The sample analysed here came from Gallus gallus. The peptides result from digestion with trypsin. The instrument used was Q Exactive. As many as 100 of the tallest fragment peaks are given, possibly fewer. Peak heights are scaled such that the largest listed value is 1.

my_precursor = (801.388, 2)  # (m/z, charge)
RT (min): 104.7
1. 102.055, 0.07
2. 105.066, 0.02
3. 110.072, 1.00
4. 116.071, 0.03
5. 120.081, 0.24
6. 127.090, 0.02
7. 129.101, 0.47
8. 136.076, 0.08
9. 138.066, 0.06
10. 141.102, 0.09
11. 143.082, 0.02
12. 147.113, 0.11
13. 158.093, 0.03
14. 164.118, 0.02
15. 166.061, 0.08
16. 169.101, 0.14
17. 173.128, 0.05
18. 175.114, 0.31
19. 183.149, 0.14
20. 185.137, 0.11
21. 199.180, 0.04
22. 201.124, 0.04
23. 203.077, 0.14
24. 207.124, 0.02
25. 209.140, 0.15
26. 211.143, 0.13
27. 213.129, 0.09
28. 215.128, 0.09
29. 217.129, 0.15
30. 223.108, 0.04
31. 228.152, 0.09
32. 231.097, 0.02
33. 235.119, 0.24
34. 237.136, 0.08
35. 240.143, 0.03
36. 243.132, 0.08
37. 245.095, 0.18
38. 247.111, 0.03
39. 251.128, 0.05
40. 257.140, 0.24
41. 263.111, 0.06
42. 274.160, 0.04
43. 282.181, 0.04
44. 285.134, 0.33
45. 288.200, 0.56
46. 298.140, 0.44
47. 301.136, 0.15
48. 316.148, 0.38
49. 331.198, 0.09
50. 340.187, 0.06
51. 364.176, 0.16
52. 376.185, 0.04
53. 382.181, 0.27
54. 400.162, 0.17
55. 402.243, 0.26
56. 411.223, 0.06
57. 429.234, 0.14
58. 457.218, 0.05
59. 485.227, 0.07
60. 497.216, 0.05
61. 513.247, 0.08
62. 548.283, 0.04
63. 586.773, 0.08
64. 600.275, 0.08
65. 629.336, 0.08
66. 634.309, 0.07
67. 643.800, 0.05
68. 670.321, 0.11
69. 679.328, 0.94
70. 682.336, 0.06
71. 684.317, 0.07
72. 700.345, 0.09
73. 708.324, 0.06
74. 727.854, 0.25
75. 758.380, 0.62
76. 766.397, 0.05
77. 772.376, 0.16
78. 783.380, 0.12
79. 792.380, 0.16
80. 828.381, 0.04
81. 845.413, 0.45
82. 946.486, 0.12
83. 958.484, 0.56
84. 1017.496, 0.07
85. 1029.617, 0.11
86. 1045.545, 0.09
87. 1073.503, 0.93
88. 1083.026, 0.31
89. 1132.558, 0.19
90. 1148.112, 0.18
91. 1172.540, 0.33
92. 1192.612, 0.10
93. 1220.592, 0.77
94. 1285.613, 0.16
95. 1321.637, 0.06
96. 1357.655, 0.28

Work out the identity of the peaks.
y3 402.243
y7 758.380
y8 845.413
y9 958.484
y10 1073.503
y11 1220.592
y12 1357.655
y12++ 679.328
y13++ 727.854
b3 382.181
y1-NH3 158.093
y8-NH3 828.381
y12-H2O++ 670.321
b3-H2O 364.176
prec-H2O++ 792.380
internal-LS-CO 173.128
internal-LS 201.124
internal-PH-CO 207.124
internal-PH 235.119
internal-HF-CO 257.140
internal-HF 285.134
internal-DLS-H2O 298.140
internal-DLS 316.148
internal-FDL 376.185
internal-HFD 400.162
internal-PHFD 497.216
internal-HFDL 513.247
immonium H 110.072
immonium F 120.081

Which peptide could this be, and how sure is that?
FPHFDLSPGSDQVR, probability 0.99

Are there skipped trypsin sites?
Count: 0.

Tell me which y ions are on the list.
y3, y7, y8, y9, y10, y11, y12 and y13.